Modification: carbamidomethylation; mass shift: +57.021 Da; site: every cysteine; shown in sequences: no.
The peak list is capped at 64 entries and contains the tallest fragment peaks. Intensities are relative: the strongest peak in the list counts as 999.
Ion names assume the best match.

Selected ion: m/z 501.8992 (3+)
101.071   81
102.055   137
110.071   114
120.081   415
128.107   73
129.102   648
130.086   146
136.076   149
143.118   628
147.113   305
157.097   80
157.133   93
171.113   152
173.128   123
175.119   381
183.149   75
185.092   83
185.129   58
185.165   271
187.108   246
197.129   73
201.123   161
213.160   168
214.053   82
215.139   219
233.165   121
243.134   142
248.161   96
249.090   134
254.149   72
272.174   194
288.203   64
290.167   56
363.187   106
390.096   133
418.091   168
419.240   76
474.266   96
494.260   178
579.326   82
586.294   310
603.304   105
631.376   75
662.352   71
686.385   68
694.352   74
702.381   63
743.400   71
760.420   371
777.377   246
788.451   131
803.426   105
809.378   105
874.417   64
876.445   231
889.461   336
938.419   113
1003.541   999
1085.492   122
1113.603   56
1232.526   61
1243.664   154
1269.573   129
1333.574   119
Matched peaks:
- 102.055: imm E
- 120.081: imm F
- 129.102: y_1-H2O
- 130.086: y_1-NH3
- 143.118: a_2
- 147.113: y_1
- 171.113: b_2
- 254.149: b_3-H2O
- 290.167: y_4++
- 579.326: y_4
- 694.352: y_5
- 809.378: y_6
- 938.419: y_7
- 1085.492: y_8
- 1232.526: y_9
- 1269.573: y_10-CH4SO
- 1333.574: y_10
Candidates:
1) AVTM[Oxidation]FEDDERFK, 0.99
Modifications: oxidation on M4
Intensity explained: 31%
Cleavages seen: 8 of 11
Order taken from the database: A1-V2, E9-F11

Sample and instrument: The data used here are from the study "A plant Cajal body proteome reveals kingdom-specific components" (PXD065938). Derived from Nicotiana benthamiana. The sample: material: leaf nuclear fractions and isolated Cajal bodies; extract: fluorescence-activated sorted nuclei and particles, crosslink reversed; method: label-free, Orbitrap Exploris 480, top20 HCD; pooled peak list. Proteins were cut into peptides with trypsin. Fragment peaks have been charge-reduced to 1+ wherever their charge could be determined.